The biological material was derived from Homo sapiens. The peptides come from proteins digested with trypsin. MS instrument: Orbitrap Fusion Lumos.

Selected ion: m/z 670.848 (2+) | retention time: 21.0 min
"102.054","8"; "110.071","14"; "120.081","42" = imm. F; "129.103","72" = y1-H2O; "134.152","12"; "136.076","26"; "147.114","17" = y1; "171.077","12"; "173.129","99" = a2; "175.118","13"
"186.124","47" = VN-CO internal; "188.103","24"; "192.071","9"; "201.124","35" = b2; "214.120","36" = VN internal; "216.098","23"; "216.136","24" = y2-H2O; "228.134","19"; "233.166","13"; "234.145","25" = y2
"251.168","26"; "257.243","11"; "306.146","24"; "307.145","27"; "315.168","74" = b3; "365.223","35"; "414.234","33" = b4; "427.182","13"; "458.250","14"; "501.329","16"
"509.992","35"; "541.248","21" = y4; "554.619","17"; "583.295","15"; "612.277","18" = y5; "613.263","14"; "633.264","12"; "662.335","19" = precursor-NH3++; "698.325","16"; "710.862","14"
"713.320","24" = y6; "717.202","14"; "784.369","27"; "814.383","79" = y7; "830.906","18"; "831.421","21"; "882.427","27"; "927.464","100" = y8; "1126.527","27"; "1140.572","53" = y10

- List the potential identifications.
  TVNVITTAC[+57.0215]FSK (almost certain)